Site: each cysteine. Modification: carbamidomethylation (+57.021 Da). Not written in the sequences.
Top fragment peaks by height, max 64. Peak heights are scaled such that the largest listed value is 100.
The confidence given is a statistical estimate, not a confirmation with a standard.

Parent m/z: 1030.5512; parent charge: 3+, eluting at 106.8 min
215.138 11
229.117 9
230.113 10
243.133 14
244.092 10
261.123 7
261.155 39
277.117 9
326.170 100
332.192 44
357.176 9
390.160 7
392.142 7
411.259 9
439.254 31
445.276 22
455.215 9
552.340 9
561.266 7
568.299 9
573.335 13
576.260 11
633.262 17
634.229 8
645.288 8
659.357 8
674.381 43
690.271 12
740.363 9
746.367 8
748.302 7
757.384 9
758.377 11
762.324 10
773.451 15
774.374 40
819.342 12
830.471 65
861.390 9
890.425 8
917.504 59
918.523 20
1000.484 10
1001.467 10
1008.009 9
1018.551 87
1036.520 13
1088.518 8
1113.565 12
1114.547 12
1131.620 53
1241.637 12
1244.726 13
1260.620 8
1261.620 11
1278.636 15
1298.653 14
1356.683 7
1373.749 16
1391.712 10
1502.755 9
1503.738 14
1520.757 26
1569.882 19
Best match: LGNFETIDQLFLEPVEILTSGVTQIAGGK (firm)
Mods: none; Elemental formula: C140H225N33O45; Calculated mass: 3088.6332 Da; Matched intensity: 70%; Cleavages seen: 16 of 28; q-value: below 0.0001; Protein: RCC1-like domain-containing protein (PTTT1_LOCUS22783, A0A8J9T5N1); Protein's organism: Phaeodactylum tricornutum; Stretches of unproven order: L1-E5, T6-D8, Q9-F11, P14-V15, G27-K29
Assignments:
- int TI, 215.138
- int ID, 229.117
- int TQ, 230.113
- int LE, 243.133
- int DQ, 244.092
- y3, 261.155
- int FE, 277.117
- int EPV, 326.170
- y4, 332.192
- int IDQ, 357.176
- int LEPV, 439.254
- y5, 445.276
- int EPVE, 455.215
- int PVEIL, 552.340
- b5, 561.266
- y6, 573.335
- b6-NH3, 645.288
- y7, 674.381
- b7-H2O, 757.384
- b7-NH3, 758.377
- y8, 773.451
- y9, 830.471
- b8, 890.425
- y10, 917.504
- y11, 1018.551
- b10-H2O, 1113.565
- b10-NH3, 1114.547
- y13, 1244.726
- b11-H2O, 1260.620
- b11-H2O+i, 1261.620
- b11, 1278.636
- y14, 1373.749
- b12, 1391.712
- b13-H2O, 1502.755
- b13-NH3, 1503.738
- b13, 1520.757
- y16, 1569.882

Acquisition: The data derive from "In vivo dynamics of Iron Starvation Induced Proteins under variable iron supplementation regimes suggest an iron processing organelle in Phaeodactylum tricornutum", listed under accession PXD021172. Organism of origin: Phaeodactylum tricornutum. Experimental condition: material: cells. The proteins were cleaved with trypsin. Acquisition was done on Q Exactive Plus.